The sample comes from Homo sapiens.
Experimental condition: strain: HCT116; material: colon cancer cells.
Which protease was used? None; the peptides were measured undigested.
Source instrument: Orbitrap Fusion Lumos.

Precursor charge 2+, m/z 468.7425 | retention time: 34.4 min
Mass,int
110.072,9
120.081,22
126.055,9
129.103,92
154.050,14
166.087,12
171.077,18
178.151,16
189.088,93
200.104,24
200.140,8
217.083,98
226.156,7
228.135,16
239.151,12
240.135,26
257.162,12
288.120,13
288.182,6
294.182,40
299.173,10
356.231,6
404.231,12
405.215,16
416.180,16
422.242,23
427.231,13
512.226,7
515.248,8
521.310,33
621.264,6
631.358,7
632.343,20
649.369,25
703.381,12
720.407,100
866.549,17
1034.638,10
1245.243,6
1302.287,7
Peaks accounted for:
| m/z | ion |
|---|---|
| 120.081 | Imm-F |
| 166.087 | y1 |
| 189.088 | a2 |
| 200.104 | internal-AQ |
| 200.140 | internal-QV-CO |
| 217.083 | b2 |
| 228.135 | internal-QV |
| 257.162 | internal-QK |
| 288.120 | b3 |
| 294.182 | y2 |
| 299.173 | internal-AQV |
| 356.231 | internal-VQK |
| 404.231 | y3-H2O |
| 405.215 | y3-NH3 |
| 416.180 | b4 |
| 422.242 | y3 |
| 427.231 | internal-AQVQ |
| 515.248 | b5 |
| 521.310 | y4 |
| 632.343 | y5-NH3 |
| 649.369 | y5 |
| 703.381 | y6-NH3 |
| 720.407 | y6 |
Top hit: SEAQVQKF
Match probability: 0.99
Explained intensity: 70% | Bonds covered: 6 of 7 | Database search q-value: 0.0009 | From protein: Protein PRRC2C (PRRC2C, Q9Y520) | Order taken from the database: S1-E2